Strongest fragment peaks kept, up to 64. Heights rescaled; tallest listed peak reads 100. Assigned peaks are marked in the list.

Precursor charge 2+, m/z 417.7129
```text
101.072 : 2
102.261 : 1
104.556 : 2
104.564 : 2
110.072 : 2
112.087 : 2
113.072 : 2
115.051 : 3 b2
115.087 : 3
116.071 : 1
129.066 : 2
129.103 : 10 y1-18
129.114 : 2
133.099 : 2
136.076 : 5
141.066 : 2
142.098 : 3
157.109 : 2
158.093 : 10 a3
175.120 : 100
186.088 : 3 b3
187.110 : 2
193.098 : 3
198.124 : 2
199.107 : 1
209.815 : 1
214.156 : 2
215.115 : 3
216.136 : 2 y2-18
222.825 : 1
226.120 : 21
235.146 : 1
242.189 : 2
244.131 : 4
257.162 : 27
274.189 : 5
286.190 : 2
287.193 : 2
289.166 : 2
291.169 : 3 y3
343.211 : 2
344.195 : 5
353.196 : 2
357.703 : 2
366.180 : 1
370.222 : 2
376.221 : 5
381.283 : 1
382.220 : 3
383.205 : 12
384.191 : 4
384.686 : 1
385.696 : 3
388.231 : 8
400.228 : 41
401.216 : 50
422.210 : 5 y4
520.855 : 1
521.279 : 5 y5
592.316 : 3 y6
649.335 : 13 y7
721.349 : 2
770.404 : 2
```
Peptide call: GGAGAVMGSK, 90%
Mods: none; Theoretical neutral mass: 833.4065 Da; Precursor mass error: +5.6 ppm; Intensity explained: 14%; Cleavages seen: 6 of 9; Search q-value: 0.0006; Measured neutral mass: 833.411 Da; Order taken from the database: G8-K10

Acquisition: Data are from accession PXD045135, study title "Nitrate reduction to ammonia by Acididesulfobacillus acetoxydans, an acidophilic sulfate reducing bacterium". The origin of the sample is Acididesulfobacillus acetoxydans. Sample details: strain: DSM 29876; material: cells; medium: anoxic basal medium with glycerol and yeast extract; time: mid-exponential phase; treatment: sulfate as electron acceptor (20 mM sulfate). Enzyme: trypsin. The mass spectrometer used was Orbitrap Exploris 480, with HCD as the fragmentation method.